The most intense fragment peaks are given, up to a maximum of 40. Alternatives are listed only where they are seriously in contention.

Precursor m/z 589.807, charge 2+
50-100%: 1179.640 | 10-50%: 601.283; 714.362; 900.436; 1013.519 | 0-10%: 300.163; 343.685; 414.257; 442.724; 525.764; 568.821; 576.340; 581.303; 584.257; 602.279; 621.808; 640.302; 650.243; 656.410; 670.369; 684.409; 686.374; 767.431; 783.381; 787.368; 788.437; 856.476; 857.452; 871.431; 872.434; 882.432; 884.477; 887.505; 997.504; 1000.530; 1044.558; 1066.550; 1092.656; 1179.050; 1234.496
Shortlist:
1. SYRGHLWLF (confidence 99%)
Modifications: none | Theoretical neutral mass: 1177.6033 Da | Protein's organism: Homo sapiens
Peak annotations:
581.303 → parent-NH3++
584.257 → b5-NH3
601.283 → b5
602.279 → b5 iso1
686.374 → a6
714.362 → b6
882.432 → b7-H2O
900.436 → b7
1013.519 → b8

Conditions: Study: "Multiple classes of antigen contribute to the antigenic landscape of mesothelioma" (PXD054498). Source species: Homo sapiens. Sample conditions: material: pleural effusion cells; clinical group: epithelioid malignant pleural mesothelioma; extract: HLA class I peptides (W6/32 immunoprecipitation). Measurement was carried out with no protease digestion. Acquisition instrument: Bruker Daltonics timsTOF series.